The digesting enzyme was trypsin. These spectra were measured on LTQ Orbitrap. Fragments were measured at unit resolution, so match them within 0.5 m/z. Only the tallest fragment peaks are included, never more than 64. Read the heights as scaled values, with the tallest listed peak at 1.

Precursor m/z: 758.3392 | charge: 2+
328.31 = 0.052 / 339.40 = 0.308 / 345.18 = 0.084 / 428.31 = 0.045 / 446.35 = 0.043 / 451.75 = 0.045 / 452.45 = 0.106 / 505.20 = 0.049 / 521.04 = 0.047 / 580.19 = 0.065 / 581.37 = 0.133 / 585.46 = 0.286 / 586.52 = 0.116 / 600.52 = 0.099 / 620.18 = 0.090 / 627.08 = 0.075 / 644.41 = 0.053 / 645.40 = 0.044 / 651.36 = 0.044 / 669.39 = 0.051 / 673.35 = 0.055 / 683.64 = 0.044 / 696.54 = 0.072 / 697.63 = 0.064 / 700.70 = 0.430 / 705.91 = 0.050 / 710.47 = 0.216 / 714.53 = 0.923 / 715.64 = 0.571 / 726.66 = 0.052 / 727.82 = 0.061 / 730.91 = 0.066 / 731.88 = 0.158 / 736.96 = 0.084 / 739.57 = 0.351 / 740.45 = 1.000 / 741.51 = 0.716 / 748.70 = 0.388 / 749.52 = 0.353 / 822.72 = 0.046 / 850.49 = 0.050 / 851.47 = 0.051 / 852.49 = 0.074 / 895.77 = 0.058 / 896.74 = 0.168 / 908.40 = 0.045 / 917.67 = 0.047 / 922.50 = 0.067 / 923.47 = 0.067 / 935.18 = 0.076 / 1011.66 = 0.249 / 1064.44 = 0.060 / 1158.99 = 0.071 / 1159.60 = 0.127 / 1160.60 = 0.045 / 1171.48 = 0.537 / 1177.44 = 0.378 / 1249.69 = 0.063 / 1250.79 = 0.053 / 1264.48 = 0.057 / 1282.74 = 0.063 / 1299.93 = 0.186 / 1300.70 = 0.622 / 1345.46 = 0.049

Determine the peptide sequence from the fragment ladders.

The precursor is at m/z 758.3392, its charge is 2+, and its neutral mass is 1514.664 Da.

The y series goes from the C-terminus, and its starting value is water plus a proton (19.018):
y? 339.40: +320.38 = possibly C(+57.02) + C(+57.02)
y? 452.45: +113.05 = L/I
y? 581.37: +128.92 = E
y? 710.47: +129.10 = E
y? 896.74: +186.27 = W
y? 1011.66: +114.92 = D
y? 1171.48: +159.82 = C(+57.02)
y? 1300.70: +129.22 = E
What is left from the last y ion to MH+: 214.97 = possibly K/Q + S, or N + T

b series, read from the N-terminus, starting from a proton (1.007):
b? 345.18: +344.17 = a gap, left open
b? 505.20: +160.02 = C(+57.02)
b? 620.18: +114.98 = D
b? 1064.44: +444.26 = a gap, left open
b? 1177.44: +113.00 = L/I
b? 1264.48: +87.04 = S
What remains between the final b ion and the whole peptide (MH+, less water)? 233.18 = a gap, left open

Together the steps give <214.97>EC[+57.0215]DWEELS<233.18>, with each open stretch written as its mass. I and L are not distinguished.

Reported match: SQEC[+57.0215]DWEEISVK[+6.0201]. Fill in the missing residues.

Gap 214.97 -> SQ (215.091)
Gap 233.18 -> VK[+6.0201] (233.184)
Total: 1514.665 Da calculated, 1514.664 Da from the precursor.

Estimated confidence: 99%
Marked peaks:
  328.31 b3-NH3
  339.40 y3
  345.18 b3
  452.45 y4
  505.20 b4
  581.37 y5
  620.18 b5
  710.47 y6
  896.74 y7
  1011.66 y8
  1064.44 b8
  1159.60 b9-H2O
  1171.48 y9
  1177.44 b9
  1264.48 b10
  1282.74 y10-H2O
  1300.70 y10
  1345.46 b11-H2O